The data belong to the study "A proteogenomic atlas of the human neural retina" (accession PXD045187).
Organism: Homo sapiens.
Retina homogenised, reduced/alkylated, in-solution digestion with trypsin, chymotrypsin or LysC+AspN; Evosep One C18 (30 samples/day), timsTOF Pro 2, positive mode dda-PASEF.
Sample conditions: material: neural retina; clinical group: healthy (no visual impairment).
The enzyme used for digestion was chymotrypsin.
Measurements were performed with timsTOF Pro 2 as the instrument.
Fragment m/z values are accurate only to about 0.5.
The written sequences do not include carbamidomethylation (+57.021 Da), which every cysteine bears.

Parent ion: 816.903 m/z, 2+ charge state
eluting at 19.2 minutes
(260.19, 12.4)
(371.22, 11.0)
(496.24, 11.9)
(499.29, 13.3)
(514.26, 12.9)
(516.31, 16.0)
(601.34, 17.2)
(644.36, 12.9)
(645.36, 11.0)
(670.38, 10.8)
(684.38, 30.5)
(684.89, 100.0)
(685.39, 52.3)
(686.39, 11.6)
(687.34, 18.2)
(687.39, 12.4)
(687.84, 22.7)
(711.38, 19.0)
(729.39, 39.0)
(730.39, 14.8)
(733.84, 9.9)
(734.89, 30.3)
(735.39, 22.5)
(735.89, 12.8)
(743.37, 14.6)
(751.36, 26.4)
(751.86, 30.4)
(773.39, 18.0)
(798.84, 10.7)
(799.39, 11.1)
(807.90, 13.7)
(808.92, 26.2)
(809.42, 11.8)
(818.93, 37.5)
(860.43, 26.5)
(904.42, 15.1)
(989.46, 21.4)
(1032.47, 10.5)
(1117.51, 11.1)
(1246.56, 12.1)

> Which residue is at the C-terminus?
Leucine or isoleucine, L/I.

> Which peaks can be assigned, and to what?
ion	m/z
y2	260.19
y3-NH3	371.22
y4-NH3	499.29
y4	516.31
b5	601.34
y5	644.36
b11^2	687.34
b6-H2O	711.38
b6	729.39
b6 isotope	730.39
b12^2	751.36
y6	773.39
p-H2O^2	807.90
b7	860.43
y7	904.42
b8	989.46
y8	1032.47
b9	1117.51

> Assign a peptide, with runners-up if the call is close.
1) ETEKLQMEQQQQL | 90%

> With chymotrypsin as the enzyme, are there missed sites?
The peptide has 1, after L5.

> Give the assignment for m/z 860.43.
m/z 860.43 is assigned as b7, that is, the first 7 residues (ETEKLQM), charge 1+.

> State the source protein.
Mitochondrial import receptor subunit TOM22 homolog (TOMM22, Q9NS69), residues 102 to 114.